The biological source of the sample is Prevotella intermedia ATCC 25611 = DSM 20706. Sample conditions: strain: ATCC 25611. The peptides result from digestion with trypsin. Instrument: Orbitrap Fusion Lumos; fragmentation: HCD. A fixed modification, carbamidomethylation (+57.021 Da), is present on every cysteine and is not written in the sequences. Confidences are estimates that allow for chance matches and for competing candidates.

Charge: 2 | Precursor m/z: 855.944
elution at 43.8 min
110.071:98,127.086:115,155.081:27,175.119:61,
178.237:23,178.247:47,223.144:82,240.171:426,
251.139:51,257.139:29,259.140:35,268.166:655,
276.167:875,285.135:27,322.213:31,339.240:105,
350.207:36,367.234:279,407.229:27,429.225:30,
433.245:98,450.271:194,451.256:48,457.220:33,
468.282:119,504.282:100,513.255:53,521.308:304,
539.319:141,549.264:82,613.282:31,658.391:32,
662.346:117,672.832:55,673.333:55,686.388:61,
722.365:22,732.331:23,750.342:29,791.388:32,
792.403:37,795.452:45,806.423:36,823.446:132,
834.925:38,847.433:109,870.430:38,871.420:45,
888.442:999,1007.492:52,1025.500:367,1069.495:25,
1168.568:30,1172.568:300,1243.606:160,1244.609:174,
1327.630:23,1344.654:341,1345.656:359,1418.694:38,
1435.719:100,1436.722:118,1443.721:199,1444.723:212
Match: [+26.0157]-QLVTAFHPELGTDTR, probability 85%
Monoisotopic mass: 1709.8737 Da | Bond coverage: 12 of 14 | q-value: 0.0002 | Protein: Pyridoxal 5'-phosphate synthase subunit PdxT (pdxT, A0A0S3UJW0) | Species: Prevotella intermedia | Neutral mass: 1709.873 Da
Ions assigned: 110.071 = H immonium; 127.086 = a1; 155.081 = b1; 175.119 = y1; 240.171 = a2; 251.139 = b2-17; 257.139 = internal-FH-28; 259.140 = y2-17; 268.166 = b2; 276.167 = y2; 285.135 = internal-FH; 339.240 = a3; 350.207 = b3-17; 367.234 = b3; 450.271 = b4-18; 451.256 = b4-17; 457.220 = internal-TAFH; 468.282 = b4; 513.255 = y9^2+; 521.308 = b5-18; 539.319 = b5; 549.264 = y5; 613.282 = internal-PELGTD; 658.391 = a6; 662.346 = y6; 672.832 = y12^2+; 673.333 = y12^2+ 13C; 686.388 = b6; 722.365 = y13^2+; 791.388 = y7; 795.452 = a7; 806.423 = b7-17; 823.446 = b7; 847.433 = prec-17^2+; 870.430 = y8-18; 871.420 = y8-17; 888.442 = y8; 1007.492 = y9-18; 1025.500 = y9; 1172.568 = y10; 1243.606 = y11; 1244.609 = y11 13C; 1327.630 = y12-17; 1344.654 = y12; 1345.656 = y12 13C; 1418.694 = b13-17; 1435.719 = b13; 1436.722 = b13 13C; 1443.721 = y13; 1444.723 = y13 13C